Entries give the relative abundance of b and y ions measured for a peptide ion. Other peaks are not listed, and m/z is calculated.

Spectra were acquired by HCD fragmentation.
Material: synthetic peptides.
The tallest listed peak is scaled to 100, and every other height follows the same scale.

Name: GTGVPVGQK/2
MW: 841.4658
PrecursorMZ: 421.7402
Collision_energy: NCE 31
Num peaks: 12
147.113 5 y1
159.076 9 b2
216.098 4 b3
264.661 20 y5++
275.171 2 y2
315.166 6 b4
332.193 26 y3
431.261 9 y4
511.287 4 b6
528.314 100 y5
627.382 4 y6
684.404 17 y7

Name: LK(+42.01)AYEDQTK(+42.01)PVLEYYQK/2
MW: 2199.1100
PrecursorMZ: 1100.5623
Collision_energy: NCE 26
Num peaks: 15
284.197 52 b2
355.234 49 b3
518.297 12 b4
647.340 7 b5
762.367 11 b6
890.425 8 b7
958.967 2 y15++
991.473 21 b8
1209.651 100 y9
1310.699 22 y10
1438.758 9 y11
1553.785 16 y12
1682.827 8 y13
1845.891 6 y14
1916.928 7 y15

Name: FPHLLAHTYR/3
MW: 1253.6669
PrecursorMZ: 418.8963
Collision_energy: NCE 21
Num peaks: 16
245.128 21 b2
288.648 12 y4++
324.167 6 y5++
380.709 6 y6++
382.187 6 b3
408.729 9 b7++
437.251 21 y7++
439.230 26 y3
459.253 18 b8++
505.780 100 y8++
554.307 53 y9++
576.289 6 y4
647.326 9 y5
679.393 6 b6
760.410 12 y6
873.494 6 y7

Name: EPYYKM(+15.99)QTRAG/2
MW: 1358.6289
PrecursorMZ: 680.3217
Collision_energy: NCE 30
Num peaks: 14
227.103 9 b2
303.178 19 y3
390.166 12 b3
404.225 37 y4
485.742 36 y8++
532.284 37 y5
553.229 8 b4
567.274 58 y9++
615.800 100 y10++
642.806 6 b10++
679.319 68 y6
807.414 55 y7
970.477 35 y8
1133.541 25 y9

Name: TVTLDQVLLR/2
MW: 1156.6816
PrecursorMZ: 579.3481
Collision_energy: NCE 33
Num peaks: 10
175.119 16 y1
201.123 25 b2
288.203 5 y2
302.171 9 b3
401.287 8 y3
500.355 7 y4
628.414 24 y5
743.441 54 y6
856.525 26 y7
957.573 100 y8

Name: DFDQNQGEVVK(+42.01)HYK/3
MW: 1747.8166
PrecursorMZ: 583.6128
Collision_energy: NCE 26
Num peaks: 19
147.113 2 y1
263.103 15 b2
310.176 4 y2
358.708 2 y5++
378.130 5 b3
408.242 2 y6++
447.235 5 y3
501.274 7 y8++
565.304 4 y9++
617.341 7 y4
622.325 23 y10++
686.354 15 y11++
716.409 10 y5
743.868 100 y12++
815.477 6 y6
944.520 3 y7
1001.541 11 y8
1129.600 3 y9
1243.643 3 y10

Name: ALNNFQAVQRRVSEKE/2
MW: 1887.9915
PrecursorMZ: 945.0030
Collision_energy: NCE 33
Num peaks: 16
185.128 7 b2
276.155 8 y2
299.171 8 b3
413.214 5 b4
492.230 3 y4
560.283 7 b5
649.857 9 b11++
665.365 5 y11++
742.908 3 b13++
747.400 6 y6
795.921 5 y13++
807.429 22 b14++
852.942 7 y14++
871.476 100 b15++
909.484 4 y15++
1142.607 3 b10

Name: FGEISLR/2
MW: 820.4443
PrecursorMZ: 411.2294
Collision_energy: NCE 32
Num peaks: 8
175.119 27 y1
205.097 28 b2
288.203 6 y2
334.140 13 b3
375.235 33 y3
488.319 40 y4
617.362 28 y5
674.383 100 y6

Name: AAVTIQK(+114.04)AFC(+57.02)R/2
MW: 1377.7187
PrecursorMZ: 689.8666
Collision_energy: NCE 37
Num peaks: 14
143.081 20 b2
175.119 17 y1
242.150 24 b3
335.150 14 y2
343.198 23 b4
398.200 2 y5++
456.282 2 b5
482.218 23 y3
553.255 42 y4
795.393 53 y5
923.452 100 y6
1036.536 56 y7
1137.583 67 y8
1236.652 7 y9

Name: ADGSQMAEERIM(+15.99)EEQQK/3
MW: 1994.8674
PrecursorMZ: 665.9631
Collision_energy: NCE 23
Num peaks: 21
187.071 22 b2
244.093 6 b3
331.125 9 b4
459.183 10 b5
532.273 2 y4
538.227 2 b10++
539.271 8 y8++
590.224 10 b6
594.769 1 b11++
603.793 19 y9++
668.314 35 y10++
703.833 99 y11++
769.353 100 y12++
790.304 3 b8
808.351 4 y6
833.382 50 y13++
876.898 17 y14++
905.409 67 y15++
921.435 1 y7
925.388 1 b16++
962.922 11 y16++